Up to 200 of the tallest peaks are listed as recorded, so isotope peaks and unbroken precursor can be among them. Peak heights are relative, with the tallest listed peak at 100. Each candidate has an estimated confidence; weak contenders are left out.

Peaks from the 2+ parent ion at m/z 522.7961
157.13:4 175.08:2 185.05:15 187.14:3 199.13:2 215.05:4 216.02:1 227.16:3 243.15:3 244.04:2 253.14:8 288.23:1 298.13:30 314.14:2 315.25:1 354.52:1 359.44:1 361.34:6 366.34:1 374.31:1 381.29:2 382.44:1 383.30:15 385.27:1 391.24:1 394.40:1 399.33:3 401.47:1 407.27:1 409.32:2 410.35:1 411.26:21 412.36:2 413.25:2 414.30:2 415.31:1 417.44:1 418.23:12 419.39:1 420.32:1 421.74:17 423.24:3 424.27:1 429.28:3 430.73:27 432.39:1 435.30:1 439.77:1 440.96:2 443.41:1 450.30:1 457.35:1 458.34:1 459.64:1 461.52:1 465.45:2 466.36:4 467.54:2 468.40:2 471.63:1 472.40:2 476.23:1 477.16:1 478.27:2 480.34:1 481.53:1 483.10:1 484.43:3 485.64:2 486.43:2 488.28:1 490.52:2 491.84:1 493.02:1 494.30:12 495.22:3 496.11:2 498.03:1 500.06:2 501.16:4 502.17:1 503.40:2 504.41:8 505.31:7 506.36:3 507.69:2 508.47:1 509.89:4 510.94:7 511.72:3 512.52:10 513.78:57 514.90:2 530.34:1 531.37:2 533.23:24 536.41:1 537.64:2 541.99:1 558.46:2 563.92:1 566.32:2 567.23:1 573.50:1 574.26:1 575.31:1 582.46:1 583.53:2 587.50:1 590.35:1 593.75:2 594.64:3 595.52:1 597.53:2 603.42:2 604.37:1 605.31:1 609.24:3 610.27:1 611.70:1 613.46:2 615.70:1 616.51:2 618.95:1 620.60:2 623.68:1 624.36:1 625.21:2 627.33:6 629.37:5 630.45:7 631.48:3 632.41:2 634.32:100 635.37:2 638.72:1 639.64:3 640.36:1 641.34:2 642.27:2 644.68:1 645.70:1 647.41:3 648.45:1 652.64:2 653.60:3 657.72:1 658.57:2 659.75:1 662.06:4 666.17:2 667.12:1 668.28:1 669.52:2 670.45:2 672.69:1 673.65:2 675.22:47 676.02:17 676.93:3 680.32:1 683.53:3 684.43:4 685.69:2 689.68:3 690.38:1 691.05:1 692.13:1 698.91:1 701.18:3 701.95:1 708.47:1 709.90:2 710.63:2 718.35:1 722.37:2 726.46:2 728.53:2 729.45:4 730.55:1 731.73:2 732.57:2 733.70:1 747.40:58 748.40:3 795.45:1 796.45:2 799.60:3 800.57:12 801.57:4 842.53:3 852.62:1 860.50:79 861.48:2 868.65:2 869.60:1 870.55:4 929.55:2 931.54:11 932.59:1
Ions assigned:
  185.05 b2
  298.13 b3
  361.34 y2
  383.30 a4
  411.26 b4
  412.36 b4 isotope
  418.23 y3
  419.39 y3 isotope
  421.74 y7-H2O++
  430.73 y7++
  494.30 b5-H2O
  495.22 b5-H2O isotope
  512.52 b5
  513.78 precursor-H2O++
  533.23 y4
  627.33 b6
  634.32 y5
  635.37 y5 isotope
  684.43 b7
  729.45 y6-H2O
  730.55 y6-H2O isotope
  747.40 y6
  748.40 y6 isotope
  860.50 y7
  861.48 y7 isotope
  870.55 b8
  931.54 y8
  932.59 y8 isotope
Sequence: IALLTDGWR (near certain)
Formula: C48H77N13O13; Calculated monoisotopic mass: 1043.5764 Da; Precursor error: +1.2 ppm; Explained intensity: 57%; Bond coverage: 8 of 8; Protein's organism: Butyrivibrio fibrisolvens

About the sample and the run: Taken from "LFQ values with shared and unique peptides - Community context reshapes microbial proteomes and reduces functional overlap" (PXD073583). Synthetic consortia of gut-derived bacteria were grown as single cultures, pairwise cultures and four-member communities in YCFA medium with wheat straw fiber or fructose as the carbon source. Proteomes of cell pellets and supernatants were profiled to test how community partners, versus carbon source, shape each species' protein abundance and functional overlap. Cell pellets sonicated, proteins separated by SDS-PAGE with in-gel digestion, or S-Trap plus basic pH reversed-phase fractionation for pairwise pellets; supernatants enriched with StrataClean beads then gel. C18 nanoLC, CID data-dependent MS/MS on LTQ Orbitrap, Velos Pro or Elite. The protease used was trypsin. Fragmentation type: CID. The fragment scans are low resolution (about ±0.5 m/z).